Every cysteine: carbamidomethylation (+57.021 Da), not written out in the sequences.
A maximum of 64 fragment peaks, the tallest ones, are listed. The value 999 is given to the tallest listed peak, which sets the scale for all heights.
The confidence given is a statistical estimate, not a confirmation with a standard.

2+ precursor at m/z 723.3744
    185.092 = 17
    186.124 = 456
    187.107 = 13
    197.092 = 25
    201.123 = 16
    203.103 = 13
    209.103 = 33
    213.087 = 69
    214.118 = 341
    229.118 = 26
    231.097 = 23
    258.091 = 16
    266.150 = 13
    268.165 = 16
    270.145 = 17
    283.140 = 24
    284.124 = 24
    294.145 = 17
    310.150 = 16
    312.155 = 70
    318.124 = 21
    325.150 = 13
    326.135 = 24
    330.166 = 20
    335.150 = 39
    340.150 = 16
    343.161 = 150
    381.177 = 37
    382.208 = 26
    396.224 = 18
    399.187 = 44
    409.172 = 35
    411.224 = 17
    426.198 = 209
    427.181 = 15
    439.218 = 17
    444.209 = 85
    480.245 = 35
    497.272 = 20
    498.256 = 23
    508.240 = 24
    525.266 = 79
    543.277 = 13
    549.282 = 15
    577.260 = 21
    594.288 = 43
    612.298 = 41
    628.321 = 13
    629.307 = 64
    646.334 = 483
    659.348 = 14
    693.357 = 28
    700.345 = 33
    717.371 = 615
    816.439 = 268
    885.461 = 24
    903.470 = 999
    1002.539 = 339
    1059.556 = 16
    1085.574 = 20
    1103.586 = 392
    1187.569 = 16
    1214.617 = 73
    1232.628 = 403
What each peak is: 186.124: a2, 187.107: int VS, 197.092: b2-NH3, 201.123: int TV, 203.103: int ET-CO, 213.087: int ET-H2O, 214.118: b2, 229.118: int VE, 231.097: int ET, 268.165: int VAP, 270.145: int APT, 312.155: int VET-H2O, 318.124: y2-NH3, 325.150: b3-H2O, 326.135: b3-NH3, 330.166: int VET, 335.150: y2, 343.161: b3, 426.198: b4-H2O, 427.181: b4-NH3, 444.209: b4, 525.266: b5-H2O, 543.277: b5, 549.282: y4, 612.298: b6-H2O, 628.321: y5-H2O, 629.307: y5-NH3, 646.334: y5, 700.345: y6-NH3, 717.371: y6, 816.439: y7, 885.461: y8-H2O, 903.470: y8, 1002.539: y9, 1085.574: y10-H2O, 1103.586: y10, 1214.617: y11-H2O, 1232.628: y11
First choice: NVETVSVAPTICR
Probability correct: 0.99
Formula: C60H104N18O21S; Theoretical neutral mass: 1444.7344 Da; Error: -0.1 ppm; Explained intensity: 90%; Bond coverage: 9 of 12; From protein: NADH dehydrogenase [ubiquinone] flavoprotein 1, mitochondrial (CTHT_0040970, G0SA46); Neutral mass: 1444.734 Da; Specificity: one end was not made by the enzyme; Order taken from the database: N1-V2, T10-I11, C12-R13

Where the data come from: The material is from Thermochaetoides thermophila. Recorded for this sample: material: purified mitochondrial complex I. Proteins were digested with trypsin. Instrument used: Orbitrap Fusion Lumos. Fragmentation used: HCD.